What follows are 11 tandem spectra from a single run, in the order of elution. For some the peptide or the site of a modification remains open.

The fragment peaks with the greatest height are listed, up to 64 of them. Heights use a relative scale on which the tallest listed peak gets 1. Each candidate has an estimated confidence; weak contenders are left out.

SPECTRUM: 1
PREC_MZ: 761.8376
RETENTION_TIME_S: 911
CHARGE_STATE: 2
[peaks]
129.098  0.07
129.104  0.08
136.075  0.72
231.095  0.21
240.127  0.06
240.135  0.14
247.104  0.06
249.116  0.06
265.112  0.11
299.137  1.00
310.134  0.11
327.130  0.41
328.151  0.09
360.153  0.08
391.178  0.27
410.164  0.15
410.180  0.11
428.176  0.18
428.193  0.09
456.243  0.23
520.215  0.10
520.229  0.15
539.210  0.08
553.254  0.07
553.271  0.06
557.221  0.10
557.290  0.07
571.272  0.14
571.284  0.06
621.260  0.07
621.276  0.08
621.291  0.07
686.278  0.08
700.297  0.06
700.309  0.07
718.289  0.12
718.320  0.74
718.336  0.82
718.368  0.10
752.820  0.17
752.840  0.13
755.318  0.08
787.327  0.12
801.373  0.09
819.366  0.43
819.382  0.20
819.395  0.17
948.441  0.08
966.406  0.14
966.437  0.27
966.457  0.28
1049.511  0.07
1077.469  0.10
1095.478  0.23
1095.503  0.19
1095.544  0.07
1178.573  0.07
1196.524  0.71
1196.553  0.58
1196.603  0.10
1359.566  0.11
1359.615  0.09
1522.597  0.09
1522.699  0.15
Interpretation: YYTEFTPTEKDE
Match confidence: very high
Fragment ions: Y immonium 136.08 | internal TE 231.10 | internal YT-H2O 247.10 | internal YT 265.11 | a2 299.14 | internal PTE-H2O 310.13 | b2 327.13 | internal PTE 328.15 | y3 391.18 | b3-H2O 410.16 | y7^2 410.18 | b3 428.18 | internal PTEK 456.24 | y4 520.23 | b4-H2O 539.21 | b4 557.22 | internal PTEKD 571.27 | y5 621.28 | b5-H2O 686.28 | y6-H2O 700.31 | y6 718.32 | precursor-H2O^2 752.82 | b6-H2O 787.33 | y7-H2O 801.37 | y7 819.37 | y8-H2O 948.44 | y8 966.44 | y9-H2O 1077.47 | y9 1095.48 | y10 1196.52 | y11 1359.62

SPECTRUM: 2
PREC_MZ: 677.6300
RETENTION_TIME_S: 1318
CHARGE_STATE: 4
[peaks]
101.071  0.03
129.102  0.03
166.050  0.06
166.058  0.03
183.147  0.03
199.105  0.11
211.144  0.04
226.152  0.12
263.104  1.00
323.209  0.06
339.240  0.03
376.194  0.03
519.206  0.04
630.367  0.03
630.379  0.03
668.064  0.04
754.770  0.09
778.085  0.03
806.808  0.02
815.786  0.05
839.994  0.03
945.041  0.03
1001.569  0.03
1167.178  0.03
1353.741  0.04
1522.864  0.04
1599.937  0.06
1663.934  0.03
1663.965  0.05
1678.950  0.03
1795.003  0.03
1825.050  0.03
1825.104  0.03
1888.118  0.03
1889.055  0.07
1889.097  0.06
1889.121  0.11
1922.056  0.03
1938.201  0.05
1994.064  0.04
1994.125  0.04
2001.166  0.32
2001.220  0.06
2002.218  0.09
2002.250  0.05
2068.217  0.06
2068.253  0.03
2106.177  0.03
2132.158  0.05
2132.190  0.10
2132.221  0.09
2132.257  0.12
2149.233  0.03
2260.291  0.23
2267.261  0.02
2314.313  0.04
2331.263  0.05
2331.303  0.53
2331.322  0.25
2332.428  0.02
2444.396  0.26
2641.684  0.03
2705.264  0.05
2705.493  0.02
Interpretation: FDDGGLTLLIPYLLGRKRRWSKC
Match confidence: low
Fragment ions: b2 263.10 | y15^3 630.38 | y16^3 668.06 | y21^3 815.79 | y15^2 945.04 | y16^2 1001.57 | y15 1889.10 | y16 2002.22

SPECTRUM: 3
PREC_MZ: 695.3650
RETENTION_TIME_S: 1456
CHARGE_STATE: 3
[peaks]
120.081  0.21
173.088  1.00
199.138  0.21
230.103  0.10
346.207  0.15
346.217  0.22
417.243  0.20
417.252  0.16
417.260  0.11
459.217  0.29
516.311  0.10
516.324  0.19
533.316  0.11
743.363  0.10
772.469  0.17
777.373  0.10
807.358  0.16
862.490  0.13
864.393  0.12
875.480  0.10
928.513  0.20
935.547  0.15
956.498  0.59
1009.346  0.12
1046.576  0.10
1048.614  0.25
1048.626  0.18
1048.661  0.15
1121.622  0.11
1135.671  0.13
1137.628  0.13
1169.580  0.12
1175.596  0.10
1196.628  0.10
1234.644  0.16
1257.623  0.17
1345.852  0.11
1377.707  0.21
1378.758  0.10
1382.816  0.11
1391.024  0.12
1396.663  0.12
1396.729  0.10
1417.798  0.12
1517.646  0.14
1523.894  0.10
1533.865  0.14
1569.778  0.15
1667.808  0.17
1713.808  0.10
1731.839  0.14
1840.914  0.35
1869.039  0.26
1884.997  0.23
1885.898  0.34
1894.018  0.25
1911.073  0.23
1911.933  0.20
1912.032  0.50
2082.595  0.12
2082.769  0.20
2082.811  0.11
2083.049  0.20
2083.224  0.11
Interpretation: VVFAVKQYISKM[Oxidation]IEDSGPG
Match confidence: very high
Fragment ions: F immonium 120.08 | y2 173.09 | b2 199.14 | b3 346.22 | b4 417.25 | b9-NH3^2 516.31 | b5 516.32 | internal KQYI 533.32 | b7 772.47 | b15-H2O^2 875.48 | b8 935.55 | b17^2 956.50 | b9 1048.61 | b10 1135.67 | b13 1523.89 | y15 1667.81 | y17 1885.90 | b17-H2O 1894.02 | b17 1912.03

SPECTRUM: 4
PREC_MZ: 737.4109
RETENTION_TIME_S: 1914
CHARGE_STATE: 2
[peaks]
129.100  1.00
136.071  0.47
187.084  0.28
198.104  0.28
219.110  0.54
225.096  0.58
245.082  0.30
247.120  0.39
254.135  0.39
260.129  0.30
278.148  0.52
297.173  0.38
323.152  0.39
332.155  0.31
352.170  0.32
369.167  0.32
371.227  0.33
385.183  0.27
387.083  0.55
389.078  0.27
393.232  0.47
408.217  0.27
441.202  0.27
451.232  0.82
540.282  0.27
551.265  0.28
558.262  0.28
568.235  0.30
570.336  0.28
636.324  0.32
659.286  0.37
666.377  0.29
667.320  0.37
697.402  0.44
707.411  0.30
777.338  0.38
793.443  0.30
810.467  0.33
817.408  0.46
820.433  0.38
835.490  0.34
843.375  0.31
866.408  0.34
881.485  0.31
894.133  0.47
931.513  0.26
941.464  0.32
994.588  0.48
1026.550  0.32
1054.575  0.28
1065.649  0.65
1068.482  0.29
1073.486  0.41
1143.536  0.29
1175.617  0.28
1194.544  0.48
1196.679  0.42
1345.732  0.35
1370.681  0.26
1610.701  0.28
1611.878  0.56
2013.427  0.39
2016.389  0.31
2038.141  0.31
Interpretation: KPTEGALIALAMKM
Match confidence: very high
Fragment ions: y2 278.15 | b7 697.40 | b8-NH3 793.44 | b8 810.47 | b9 881.49 | b10 994.59 | b11 1065.65 | b12 1196.68 | y13 1345.73

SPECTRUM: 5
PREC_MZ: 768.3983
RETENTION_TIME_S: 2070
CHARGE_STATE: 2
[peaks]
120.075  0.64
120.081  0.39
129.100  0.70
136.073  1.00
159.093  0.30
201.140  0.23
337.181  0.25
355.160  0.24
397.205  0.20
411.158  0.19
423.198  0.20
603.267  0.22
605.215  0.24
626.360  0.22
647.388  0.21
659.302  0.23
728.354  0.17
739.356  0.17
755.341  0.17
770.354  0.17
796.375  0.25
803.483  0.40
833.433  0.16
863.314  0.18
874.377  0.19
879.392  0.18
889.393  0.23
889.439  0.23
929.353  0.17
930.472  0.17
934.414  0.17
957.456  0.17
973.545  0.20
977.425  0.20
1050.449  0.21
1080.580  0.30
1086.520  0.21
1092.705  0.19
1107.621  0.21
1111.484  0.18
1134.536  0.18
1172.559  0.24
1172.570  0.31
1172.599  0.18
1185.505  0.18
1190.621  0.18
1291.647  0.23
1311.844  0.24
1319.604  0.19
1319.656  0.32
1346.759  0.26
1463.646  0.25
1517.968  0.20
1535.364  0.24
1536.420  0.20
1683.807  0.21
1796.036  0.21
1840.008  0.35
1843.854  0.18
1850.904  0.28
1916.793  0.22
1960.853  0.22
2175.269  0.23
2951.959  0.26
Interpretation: [Acetyl]-M[Oxidation]EESVVRPSVFVV
Match confidence: high
Fragment ions: F immonium 120.08 | y6 647.39 | y7 803.48 | b7 889.39 | b10 1172.56 | a11 1291.65 | b11 1319.66 | y12 1346.76

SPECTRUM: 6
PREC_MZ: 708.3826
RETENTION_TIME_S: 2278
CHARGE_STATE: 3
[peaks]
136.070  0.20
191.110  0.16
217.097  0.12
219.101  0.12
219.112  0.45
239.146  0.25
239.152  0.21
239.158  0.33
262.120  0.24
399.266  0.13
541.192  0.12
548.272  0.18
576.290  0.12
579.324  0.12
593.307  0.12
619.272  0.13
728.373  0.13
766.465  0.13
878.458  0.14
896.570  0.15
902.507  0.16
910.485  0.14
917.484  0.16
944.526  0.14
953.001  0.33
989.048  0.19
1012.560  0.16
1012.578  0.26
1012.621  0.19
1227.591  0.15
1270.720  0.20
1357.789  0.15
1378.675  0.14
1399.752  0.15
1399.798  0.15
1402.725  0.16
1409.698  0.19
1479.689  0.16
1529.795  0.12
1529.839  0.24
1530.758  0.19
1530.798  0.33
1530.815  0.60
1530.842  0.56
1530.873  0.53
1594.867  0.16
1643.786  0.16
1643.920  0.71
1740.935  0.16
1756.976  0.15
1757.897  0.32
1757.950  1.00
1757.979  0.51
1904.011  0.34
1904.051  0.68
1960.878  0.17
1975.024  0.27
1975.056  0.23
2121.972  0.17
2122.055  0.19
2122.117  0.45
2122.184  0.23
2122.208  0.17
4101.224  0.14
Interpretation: FAFNIMEIQPFRRAAAIQ
Match confidence: high
Fragment ions: b2 219.11 | b5-NH3 576.29 | y10^2 579.32 | b5 593.31 | y16-NH3^2 944.53 | y16^2 953.00 | b17^2 989.05 | y9-NH3 1012.56 | y11 1270.72 | y12 1399.80 | y13 1530.82 | y14 1643.92 | y15-NH3 1740.94 | y15 1757.95

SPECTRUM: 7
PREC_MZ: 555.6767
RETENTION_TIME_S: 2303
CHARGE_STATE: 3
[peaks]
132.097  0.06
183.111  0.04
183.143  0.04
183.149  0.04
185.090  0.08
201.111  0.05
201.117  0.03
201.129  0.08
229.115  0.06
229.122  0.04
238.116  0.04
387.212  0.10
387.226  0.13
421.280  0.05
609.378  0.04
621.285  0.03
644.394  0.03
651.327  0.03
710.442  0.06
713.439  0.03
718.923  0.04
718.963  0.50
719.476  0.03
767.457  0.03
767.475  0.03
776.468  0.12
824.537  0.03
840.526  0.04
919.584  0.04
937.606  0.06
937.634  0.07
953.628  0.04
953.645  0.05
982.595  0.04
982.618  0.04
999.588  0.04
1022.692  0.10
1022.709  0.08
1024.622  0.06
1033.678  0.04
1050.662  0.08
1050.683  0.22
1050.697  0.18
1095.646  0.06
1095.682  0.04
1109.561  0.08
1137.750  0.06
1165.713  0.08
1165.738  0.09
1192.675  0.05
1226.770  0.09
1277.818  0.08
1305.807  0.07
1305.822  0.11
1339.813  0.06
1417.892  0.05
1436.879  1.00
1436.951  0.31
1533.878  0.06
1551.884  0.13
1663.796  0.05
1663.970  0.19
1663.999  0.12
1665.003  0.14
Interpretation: IDPLLLRCKLLPSAL
Match confidence: very high
Fragment ions: y1 132.10 | internal PS 185.09 | a2 201.13 | b2 229.12 | y4 387.23 | y13-NH3^2 710.44 | y13^2 718.96 | y13^2 iso1 719.48 | b14^2 767.46 | y14^2 776.47 | y9-H2O 982.60 | y10-H2O 1095.68 | b10 1165.71 | y11 1226.77 | y12 1339.81 | y13 1436.88 | b14 1533.88 | y14 1551.88 | precursor 1665.00

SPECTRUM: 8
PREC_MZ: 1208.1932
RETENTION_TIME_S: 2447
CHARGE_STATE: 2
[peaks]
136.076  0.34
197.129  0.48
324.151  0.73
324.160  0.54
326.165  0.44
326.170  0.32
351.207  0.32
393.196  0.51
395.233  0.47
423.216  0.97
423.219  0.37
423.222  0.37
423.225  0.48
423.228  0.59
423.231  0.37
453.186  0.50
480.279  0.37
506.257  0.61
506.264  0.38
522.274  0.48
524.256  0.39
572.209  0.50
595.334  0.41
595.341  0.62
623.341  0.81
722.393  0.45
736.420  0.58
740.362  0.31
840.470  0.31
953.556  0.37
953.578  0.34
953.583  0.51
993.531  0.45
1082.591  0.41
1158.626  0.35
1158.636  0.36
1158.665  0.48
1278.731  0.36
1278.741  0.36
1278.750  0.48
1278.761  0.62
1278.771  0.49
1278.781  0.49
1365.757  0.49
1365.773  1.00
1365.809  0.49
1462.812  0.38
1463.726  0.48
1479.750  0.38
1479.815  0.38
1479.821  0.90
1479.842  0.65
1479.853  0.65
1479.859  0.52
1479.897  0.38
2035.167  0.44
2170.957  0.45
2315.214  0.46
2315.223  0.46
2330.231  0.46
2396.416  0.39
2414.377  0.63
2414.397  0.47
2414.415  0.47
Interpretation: VPPEVTVLTNSPVELREPNVLI
Match confidence: very high
Fragment ions: b2 197.13 | internal PPE 324.15 | internal PEV 326.17 | a4 395.23 | b4 423.23 | a6 595.34 | b6 623.34 | b7 722.39 | y8 953.58 | y21^2 1158.64 | y11 1278.74 | y12 1365.77 | y13 1479.82

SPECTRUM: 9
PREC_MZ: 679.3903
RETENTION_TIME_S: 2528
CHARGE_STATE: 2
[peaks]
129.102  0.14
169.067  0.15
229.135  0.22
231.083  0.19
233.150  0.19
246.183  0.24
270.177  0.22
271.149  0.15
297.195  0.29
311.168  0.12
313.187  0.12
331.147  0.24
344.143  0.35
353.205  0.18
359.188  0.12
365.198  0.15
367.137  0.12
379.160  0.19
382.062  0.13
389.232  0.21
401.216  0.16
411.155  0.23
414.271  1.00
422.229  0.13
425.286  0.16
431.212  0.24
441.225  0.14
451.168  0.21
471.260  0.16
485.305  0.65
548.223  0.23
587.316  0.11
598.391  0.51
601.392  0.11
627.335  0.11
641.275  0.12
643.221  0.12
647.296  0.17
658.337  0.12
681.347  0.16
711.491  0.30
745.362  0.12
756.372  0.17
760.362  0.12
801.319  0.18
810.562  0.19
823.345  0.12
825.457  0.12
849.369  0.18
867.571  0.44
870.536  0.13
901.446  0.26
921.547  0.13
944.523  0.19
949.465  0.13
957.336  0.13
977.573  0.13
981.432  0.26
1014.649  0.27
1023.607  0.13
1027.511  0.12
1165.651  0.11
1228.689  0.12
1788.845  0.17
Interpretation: DDLFGVILAPAKV
Match confidence: very high
Fragment ions: y2 246.18 | internal GVI 270.18 | internal PAK 297.20 | b3 344.14 | y4 414.27 | y5 485.31 | b5 548.22 | y6 598.39 | b6 647.30 | y7 711.49 | b7 760.36 | y8 810.56 | y9 867.57 | b9 944.52 | y10 1014.65

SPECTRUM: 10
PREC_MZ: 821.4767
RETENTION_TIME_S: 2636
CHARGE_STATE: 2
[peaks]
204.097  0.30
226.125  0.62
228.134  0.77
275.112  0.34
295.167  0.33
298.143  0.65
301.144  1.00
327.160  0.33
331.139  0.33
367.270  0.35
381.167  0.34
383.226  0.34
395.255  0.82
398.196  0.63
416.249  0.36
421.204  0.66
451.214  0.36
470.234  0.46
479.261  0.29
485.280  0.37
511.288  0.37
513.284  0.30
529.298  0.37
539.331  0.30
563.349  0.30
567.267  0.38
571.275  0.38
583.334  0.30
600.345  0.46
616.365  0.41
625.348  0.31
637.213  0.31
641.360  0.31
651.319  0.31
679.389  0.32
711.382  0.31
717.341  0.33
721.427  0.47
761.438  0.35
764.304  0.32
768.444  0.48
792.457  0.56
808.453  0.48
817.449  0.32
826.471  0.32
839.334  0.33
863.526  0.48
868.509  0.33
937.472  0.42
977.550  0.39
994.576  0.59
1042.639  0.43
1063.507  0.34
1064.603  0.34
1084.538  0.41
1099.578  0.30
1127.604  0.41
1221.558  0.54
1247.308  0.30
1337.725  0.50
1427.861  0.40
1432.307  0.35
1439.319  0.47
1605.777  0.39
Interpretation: INSTIAPALISSGLSVV
Match confidence: high
Fragment ions: b2 228.13 | b3-NH3 298.14 | internal TIAP 383.23 | b4-H2O 398.20 | b5-H2O 511.29 | b5 529.30 | b6 600.35 | b7-H2O 679.39 | y8 761.44 | b8 768.44 | b9-H2O 863.53 | b10-NH3 977.55 | b10 994.58 | y11 1042.64 | b11-NH3 1064.60

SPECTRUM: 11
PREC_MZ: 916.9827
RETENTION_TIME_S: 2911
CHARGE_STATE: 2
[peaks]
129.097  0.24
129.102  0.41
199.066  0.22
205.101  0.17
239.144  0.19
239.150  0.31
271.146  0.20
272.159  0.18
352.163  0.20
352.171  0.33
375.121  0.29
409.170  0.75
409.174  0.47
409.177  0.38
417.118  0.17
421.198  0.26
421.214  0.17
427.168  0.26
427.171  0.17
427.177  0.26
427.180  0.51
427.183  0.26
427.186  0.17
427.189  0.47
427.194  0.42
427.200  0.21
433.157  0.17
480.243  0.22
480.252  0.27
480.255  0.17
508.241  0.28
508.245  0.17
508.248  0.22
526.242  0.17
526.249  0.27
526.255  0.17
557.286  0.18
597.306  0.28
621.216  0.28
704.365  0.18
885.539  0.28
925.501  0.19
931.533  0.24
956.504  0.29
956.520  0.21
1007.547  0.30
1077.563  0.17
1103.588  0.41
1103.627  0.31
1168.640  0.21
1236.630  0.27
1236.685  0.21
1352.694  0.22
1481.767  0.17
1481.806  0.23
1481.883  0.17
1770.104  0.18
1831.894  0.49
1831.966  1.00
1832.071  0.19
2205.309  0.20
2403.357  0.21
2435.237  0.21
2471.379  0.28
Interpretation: [Gln->pyro-Glu]-QVDTVATKVKDALEFW
Match confidence: very high
Fragment ions: y1 205.10 | internal TVA 272.16 | y2 352.16 | b4-H2O 409.17 | b4 427.18 | b5-H2O 508.24 | b5 526.25 | b6 597.31 | b9 925.50 | y8 1007.55 | b11 1168.64 | y10 1236.69 | b13 1352.69 | b14 1481.77

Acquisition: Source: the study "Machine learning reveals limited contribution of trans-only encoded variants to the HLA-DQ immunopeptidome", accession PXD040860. The origin of the sample is Homo sapiens. Conditions of this sample: run type: fraction series; strain: IHW09013; material: HLA-homozygous B lymphoblastoid cells; medium: RPMI with 15% fetal bovine serum and sodium pyruvate; extract: HLA-DQ-bound peptides (SPVL3 antibody affinity eluate); fraction: RP-HPLC fraction 26. The workflow contained no protease digestion step. The mass spectrometer used for acquisition was TripleTOF 5600.